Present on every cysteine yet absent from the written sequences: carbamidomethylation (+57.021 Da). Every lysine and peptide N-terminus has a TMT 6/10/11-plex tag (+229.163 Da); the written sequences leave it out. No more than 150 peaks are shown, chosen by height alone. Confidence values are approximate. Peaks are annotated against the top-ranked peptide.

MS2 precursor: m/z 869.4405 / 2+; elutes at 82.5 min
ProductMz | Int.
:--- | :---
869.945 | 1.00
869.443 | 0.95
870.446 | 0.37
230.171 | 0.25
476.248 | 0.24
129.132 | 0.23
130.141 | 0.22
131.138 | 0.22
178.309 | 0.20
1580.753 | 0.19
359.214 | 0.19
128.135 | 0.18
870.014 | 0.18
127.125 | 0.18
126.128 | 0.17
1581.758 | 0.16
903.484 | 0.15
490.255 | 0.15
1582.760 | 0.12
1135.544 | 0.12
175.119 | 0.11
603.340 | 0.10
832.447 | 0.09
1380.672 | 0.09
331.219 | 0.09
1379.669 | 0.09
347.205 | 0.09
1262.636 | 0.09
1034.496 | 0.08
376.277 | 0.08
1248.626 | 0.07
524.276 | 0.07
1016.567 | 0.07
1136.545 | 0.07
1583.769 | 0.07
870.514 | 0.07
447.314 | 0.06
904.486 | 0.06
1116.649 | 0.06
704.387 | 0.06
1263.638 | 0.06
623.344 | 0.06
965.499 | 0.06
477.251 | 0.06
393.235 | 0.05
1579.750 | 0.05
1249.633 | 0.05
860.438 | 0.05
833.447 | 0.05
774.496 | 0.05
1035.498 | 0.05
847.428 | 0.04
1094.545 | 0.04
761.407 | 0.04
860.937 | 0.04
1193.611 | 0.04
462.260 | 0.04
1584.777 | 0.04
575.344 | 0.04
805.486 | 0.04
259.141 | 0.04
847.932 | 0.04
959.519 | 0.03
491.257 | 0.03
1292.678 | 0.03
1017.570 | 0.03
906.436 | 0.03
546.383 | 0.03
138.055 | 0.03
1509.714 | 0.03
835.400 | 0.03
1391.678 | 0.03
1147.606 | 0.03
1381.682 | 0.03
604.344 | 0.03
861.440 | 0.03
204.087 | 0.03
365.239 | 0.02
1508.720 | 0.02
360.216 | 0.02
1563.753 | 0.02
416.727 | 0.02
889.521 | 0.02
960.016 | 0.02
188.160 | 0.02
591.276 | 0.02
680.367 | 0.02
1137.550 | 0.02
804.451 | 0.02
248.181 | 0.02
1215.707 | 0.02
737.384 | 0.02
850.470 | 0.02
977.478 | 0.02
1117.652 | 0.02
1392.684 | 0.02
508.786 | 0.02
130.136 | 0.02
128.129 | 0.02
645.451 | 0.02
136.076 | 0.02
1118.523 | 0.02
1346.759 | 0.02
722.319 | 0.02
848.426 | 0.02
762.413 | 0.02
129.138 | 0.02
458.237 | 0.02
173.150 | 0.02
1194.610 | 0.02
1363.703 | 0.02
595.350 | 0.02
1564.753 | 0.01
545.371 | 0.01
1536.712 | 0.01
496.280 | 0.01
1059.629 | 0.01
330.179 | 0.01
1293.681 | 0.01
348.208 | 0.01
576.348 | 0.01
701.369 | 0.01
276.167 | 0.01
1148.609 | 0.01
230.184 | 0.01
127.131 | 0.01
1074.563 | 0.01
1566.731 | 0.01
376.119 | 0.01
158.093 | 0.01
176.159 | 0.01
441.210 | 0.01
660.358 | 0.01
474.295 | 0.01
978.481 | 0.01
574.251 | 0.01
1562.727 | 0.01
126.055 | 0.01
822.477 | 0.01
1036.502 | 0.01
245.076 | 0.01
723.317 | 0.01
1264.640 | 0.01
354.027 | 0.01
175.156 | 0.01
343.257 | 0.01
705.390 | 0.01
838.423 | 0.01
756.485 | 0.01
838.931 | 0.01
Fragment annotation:
- y1 +R, 175.119
- y2 +T, 276.167
- y3 +A, 347.205
- y4 +E, 476.248
- y5 +D, 591.276
- y6 +M, 722.319
- y7 +L, 835.400
- y8 +A, 906.436
- y9 +A, 977.478
- y10 +G, 1034.496
- y11 +T, 1135.544
- y12 +L, 1248.626
- y13 +M, 1379.669
- b1 +E, 359.214
- b2 +M, 490.255
- b3 +L, 603.340
- b4 +T, 704.387
- b5 +G, 761.407
- b6 +A, 832.447
- b7 +A, 903.484
- b8 +L, 1016.567
- b9 +M, 1147.606
- b10 +D, 1262.636
- b11 +E, 1391.678
- b13 +AT, 1563.753
- y1-NH3, 158.093
- y2-NH3, 259.141
- y3-NH3, 330.179
- y4-H2O, 458.237
- y5-NH3, 574.251
- y11-NH3, 1118.523
- a1, 331.219
- a2, 462.260
- a3, 575.344
- a6, 804.451
- precursor-H2O 2+, 860.438
- precursor 2+, 869.443
- internal DE, 245.076
- internal MDE, 376.119
- whole tag, 230.171
- reporter ion, 126.128
- reporter ion, 127.125
- reporter ion, 127.131
- reporter ion, 128.129
- reporter ion, 128.135
- reporter ion, 129.132
- reporter ion, 129.138
- reporter ion, 130.136
- reporter ion, 130.141
- reporter ion, 131.138
- y3 isotope, 348.208
- b1 isotope, 360.216
- y4 isotope, 477.251
- b2 isotope, 491.257
- a3 isotope, 576.348
- b3 isotope, 604.344
- b4 isotope, 705.390
- y6 isotope, 723.317
- b5 isotope, 762.413
- b6 isotope, 833.447
- precursor-H2O 2+ isotope, 860.937
- precursor-H2O 2+ 2nd isotope, 861.440
- precursor 2+ isotope, 869.945
- precursor 2+ 2nd isotope, 870.446
- b7 isotope, 904.486
- y9 isotope, 978.481
- b8 isotope, 1017.570
- y10 isotope, 1035.498
- y10 2nd isotope, 1036.502
- y11 isotope, 1136.545
- y11 2nd isotope, 1137.550
- b9 isotope, 1148.609
- y12 isotope, 1249.633
- b10 isotope, 1263.638
- b10 2nd isotope, 1264.640
- y13 isotope, 1380.672
- y13 2nd isotope, 1381.682
- b11 isotope, 1392.684
- b13 isotope, 1564.753
Best candidate: EMLTGAALMDEATR (99%)
Formula: C69[13C]4H125N18[15N]O25S2
Error: +1.4 ppm
Matched intensity: 73%
Cleavages seen: 13 of 13

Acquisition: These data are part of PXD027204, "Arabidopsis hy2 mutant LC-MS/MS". Species sampled: Arabidopsis thaliana. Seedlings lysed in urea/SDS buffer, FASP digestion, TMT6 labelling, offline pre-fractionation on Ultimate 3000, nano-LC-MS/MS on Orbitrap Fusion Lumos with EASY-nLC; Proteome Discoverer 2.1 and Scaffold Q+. Sample details: strain: Col-4; material: seedlings; genotype: wild type; medium: half-strength Murashige and Skoog, 1% sucrose, agar; fraction: 5. The digestion used trypsin. Spectra from Orbitrap Fusion Lumos, fragmentation method HCD.